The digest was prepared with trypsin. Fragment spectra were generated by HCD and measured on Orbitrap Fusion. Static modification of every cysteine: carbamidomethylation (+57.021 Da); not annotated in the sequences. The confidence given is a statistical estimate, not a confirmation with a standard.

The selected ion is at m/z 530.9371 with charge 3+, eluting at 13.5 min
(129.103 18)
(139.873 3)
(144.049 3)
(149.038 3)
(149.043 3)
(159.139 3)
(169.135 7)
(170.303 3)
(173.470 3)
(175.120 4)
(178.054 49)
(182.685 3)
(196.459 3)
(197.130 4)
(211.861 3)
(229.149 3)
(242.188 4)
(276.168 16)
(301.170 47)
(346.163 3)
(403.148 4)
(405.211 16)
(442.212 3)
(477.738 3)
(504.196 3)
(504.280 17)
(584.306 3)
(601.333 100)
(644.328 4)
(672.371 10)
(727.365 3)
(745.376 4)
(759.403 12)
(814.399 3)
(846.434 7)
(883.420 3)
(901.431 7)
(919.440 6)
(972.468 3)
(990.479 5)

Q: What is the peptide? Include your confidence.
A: LKSGEETSSAPVETR (probable, 95%)

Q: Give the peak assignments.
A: 175.12 y1, 276.17 y2, 405.21 y3, 504.28 y4, 601.33 y5, 301.17 y5 2+, 672.37 y6, 759.40 y7, 846.43 y8, 242.19 b2, 644.33 b6, 745.38 b7, 919.44 b9, 990.48 b10, 584.31 y5-NH3, 727.37 b7-H2O, 814.40 b8-H2O, 901.43 b9-H2O, 972.47 b10-H2O, 169.14 int(PV-CO), 197.13 int(PV), 403.15 int(SGEE)